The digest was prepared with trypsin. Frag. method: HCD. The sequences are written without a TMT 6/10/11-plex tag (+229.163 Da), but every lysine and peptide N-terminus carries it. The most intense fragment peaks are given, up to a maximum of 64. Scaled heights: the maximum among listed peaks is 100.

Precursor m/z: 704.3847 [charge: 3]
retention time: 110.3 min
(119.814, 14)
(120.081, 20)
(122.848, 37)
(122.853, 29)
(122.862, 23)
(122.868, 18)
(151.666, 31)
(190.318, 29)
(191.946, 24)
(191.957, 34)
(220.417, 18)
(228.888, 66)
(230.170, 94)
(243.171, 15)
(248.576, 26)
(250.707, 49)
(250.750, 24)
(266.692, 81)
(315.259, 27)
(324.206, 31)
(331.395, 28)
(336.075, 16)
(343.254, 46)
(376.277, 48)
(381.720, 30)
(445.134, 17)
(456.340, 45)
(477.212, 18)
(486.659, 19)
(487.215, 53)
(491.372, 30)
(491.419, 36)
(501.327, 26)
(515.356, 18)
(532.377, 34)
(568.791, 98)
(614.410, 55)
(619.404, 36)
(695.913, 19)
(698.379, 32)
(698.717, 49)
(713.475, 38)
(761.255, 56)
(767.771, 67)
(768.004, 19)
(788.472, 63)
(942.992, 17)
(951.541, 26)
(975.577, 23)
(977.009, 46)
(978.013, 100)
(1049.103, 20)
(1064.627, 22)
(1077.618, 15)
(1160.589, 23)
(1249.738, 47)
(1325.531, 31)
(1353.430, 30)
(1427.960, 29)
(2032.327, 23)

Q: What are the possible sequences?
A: SALLVFDTASDDDKR (99%)

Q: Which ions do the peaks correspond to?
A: 568.791 is y8 2+ | 230.170 is tag ion | 266.692 is y2 2+ | 614.410 is b4 | 698.717 is precursor-NH3 3+ | 713.475 is b5 | 532.377 is y2 | 698.379 is precursor-H2O 3+ | 324.206 is y3 2+ | 381.720 is y4 2+ | 501.327 is b3 | 975.577 is b7 | 120.081 is Imm-F | 515.356 is y2-NH3